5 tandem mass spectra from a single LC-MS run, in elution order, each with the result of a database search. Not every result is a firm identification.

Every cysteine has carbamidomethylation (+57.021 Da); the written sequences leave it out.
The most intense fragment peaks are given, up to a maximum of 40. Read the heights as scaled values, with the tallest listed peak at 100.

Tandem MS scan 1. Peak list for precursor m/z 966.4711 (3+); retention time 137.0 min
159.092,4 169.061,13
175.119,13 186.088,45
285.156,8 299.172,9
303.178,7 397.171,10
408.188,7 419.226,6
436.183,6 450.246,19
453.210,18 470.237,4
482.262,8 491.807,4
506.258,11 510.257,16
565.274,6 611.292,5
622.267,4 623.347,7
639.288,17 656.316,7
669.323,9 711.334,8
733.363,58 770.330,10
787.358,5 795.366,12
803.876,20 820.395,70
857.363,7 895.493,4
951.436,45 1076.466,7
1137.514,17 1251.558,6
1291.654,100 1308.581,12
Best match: (carb)-RDTVQLPPGGARGQLGNWMSPADFQR
Match probability: 90%
Neutral mass: 2896.391 Da
Order not shown by the fragments: R1-R12, G13-Q14, P21-A22
Identified fragments: W immonium at 159.092; y_1 at 175.119; internal-GQ at 186.088; internal-LGN at 285.156; internal-GQL at 299.172; y_2 at 303.178; y_3 at 450.246; y_4 at 565.274; y_12++ at 711.334; y_6 at 733.363; y_14-NH3++ at 795.366; y_14++ at 803.876; y_7 at 820.395; y_8 at 951.436; y_9 at 1137.514; y_10 at 1251.558; y_11 at 1308.581

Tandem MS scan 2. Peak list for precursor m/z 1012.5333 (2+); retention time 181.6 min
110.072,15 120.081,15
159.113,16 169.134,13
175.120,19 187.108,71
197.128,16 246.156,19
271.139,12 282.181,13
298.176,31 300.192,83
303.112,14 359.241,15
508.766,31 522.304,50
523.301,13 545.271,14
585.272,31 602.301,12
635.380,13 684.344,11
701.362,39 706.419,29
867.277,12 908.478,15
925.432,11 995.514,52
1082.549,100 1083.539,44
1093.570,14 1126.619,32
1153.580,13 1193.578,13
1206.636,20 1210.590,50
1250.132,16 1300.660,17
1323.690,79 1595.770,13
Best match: SVIMGNVLQSSSDAIYLAR
Match probability: 99%
From protein: 3-ketoacyl-CoA thiolase, mitochondrial (ACAA2, P42765)
Neutral mass: 2023.052 Da
Order not shown by the fragments: S1-V2, M4-N6, S12-D13
Identified fragments: a_2 at 159.113; y_1 at 175.120; b_2 at 187.108; y_2 at 246.156; internal-GNV at 271.139; b_3-H2O at 282.181; b_3 at 300.192; internal-MGN at 303.112; y_3 at 359.241; y_4 at 522.304; b_6-NH3 at 585.272; b_6 at 602.301; y_5 at 635.380; b_7-NH3 at 684.344; b_7 at 701.362; y_6 at 706.419; y_8 at 908.478; y_9 at 995.514; y_10 at 1082.549; y_11-NH3 at 1193.578; y_11 at 1210.590; y_12 at 1323.690

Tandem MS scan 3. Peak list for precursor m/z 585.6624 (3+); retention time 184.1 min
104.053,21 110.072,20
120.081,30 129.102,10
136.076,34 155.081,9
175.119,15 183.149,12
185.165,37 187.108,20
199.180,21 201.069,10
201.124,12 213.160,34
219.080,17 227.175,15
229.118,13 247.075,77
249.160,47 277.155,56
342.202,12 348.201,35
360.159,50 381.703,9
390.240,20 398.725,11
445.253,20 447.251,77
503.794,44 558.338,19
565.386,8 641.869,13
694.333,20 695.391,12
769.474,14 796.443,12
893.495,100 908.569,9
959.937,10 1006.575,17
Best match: MDLLYILPTHIQAAR
Match probability: 99%
From protein: Carnitine O-palmitoyltransferase 1, liver isoform (CPT1A, P50416)
Neutral mass: 1753.965 Da
Order not shown by the fragments: M1-D2, Y5-I6, Q12-A14
Identified fragments: M immonium at 104.053; H immonium at 110.072; Y immonium at 136.076; y_1 at 175.119; internal-LL-CO at 199.180; internal-DL-CO at 201.124; a_2 at 219.080; internal-LL at 227.175; internal-DL at 229.118; b_2 at 247.075; internal-LY-CO at 249.160; internal-LY at 277.155; internal-DLL at 342.202; y_6++ at 348.201; b_3 at 360.159; internal-LLY at 390.240; y_7++ at 398.725; y_4 at 445.253; y_8++ at 447.251; y_9++ at 503.794; y_5 at 558.338; y_11++ at 641.869; y_6 at 695.391; y_7 at 796.443; y_8 at 893.495; y_9 at 1006.575

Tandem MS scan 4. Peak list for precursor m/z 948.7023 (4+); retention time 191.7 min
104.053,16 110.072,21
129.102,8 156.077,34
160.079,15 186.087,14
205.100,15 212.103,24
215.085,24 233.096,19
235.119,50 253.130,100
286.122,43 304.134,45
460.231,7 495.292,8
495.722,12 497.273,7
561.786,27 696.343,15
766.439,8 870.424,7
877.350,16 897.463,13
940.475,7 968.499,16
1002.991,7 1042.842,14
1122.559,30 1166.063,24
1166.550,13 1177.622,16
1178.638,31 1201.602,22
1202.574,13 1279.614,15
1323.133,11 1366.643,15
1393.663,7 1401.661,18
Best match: MTAMGSSPNIASSGVASDTIAFGEHHLPPVSMASTVPH
Match probability: 60%
Neutral mass: 3790.780 Da
Identified fragments: M immonium at 104.053; H immonium at 110.072; y_1 at 156.077; a_2 at 205.100; internal-PN at 212.103; b_2-H2O at 215.085; b_2 at 233.096; y_2-H2O at 235.119; y_2 at 253.130; b_3-H2O at 286.122; b_3 at 304.134; y_11++ at 561.786; b_9 at 877.350; y_31+++ at 1042.842; y_11 at 1122.559; y_28++ at 1401.661

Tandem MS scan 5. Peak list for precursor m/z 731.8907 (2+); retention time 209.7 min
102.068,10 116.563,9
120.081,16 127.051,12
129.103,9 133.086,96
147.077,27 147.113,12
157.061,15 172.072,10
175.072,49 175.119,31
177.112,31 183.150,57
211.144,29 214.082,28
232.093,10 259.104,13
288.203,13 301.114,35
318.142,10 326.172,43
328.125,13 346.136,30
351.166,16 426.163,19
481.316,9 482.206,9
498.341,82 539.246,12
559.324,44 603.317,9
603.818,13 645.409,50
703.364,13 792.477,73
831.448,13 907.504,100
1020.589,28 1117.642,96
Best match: SSGNPLDFFPILR
Match probability: 99%
From protein: Cytochrome P450 1A2 (CYP1A2, P05177)
Neutral mass: 1461.767 Da
Order not shown by the fragments: P10-I11
Identified fragments: F immonium at 120.081; a_2 at 147.077; b_2-H2O at 157.061; internal-GN at 172.072; b_2 at 175.072; y_1 at 175.119; internal-PL-CO at 183.150; internal-PL at 211.144; b_3-H2O at 214.082; b_3 at 232.093; internal-SGN at 259.104; y_2 at 288.203; a_4 at 318.142; internal-PLD at 326.172; b_4-H2O at 328.125; b_4 at 346.136; b_5-NH3 at 426.163; y_4-NH3 at 481.316; y_4 at 498.341; b_6-NH3 at 539.246; y_9++ at 559.324; y_5 at 645.409; y_6 at 792.477; y_7 at 907.504; y_8 at 1020.589; y_9 at 1117.642

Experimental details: The sample analysed here came from Homo sapiens. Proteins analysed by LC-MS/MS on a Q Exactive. Conditions of this sample: method: Q Exactive, LC-MS/MS. The spectra were recorded with HCD fragmentation.